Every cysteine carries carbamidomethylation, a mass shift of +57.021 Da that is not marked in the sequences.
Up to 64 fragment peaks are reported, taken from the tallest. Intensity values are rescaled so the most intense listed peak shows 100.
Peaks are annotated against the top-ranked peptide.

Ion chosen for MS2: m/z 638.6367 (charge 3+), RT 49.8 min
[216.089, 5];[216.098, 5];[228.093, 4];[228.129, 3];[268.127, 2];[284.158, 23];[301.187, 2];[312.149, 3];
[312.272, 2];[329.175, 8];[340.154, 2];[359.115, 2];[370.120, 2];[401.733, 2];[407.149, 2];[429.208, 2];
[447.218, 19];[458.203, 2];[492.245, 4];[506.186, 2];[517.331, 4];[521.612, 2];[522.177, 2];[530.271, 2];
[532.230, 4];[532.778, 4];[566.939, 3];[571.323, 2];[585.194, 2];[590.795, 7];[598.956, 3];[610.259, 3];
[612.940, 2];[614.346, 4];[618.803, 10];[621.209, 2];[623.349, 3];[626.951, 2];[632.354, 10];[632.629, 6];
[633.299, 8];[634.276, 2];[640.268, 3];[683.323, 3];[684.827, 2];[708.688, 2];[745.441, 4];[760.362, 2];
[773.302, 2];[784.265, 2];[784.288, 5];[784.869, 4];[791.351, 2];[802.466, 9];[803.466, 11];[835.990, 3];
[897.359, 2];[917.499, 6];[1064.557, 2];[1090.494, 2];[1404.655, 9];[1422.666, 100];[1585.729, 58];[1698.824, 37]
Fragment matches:
b2: 216.098
a3: 301.187
b3-NH3: 312.149
b3: 329.175
int ADGD: 359.115
y7++: 401.733
b4: 492.245
y4: 517.331
y9++: 532.778
y15+++: 566.939
y5-H2O: 614.346
y11++: 618.803
y5: 632.354
prec-H2O+++: 632.629
y6: 745.441
y14-NH3++: 784.869
y7: 802.466
y8: 917.499
y9: 1064.557
y13-H2O: 1404.655
y13: 1422.666
y14: 1585.729
y15: 1698.824
First choice: TNLYADGDFDGIDKLEK
Chance of being right: 99%
Molecular formula: C84H128N20O31 | Theoretical neutral mass: 1912.9054 Da | Precursor error: -9.0 ppm | Explained intensity: 65% | Cleavages seen: 10 of 16 | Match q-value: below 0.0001 | Order not fixed by the main ion series: T1-N2, A5-D6, G7-D8, K14-K17

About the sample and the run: The proteins underwent trypsin digestion.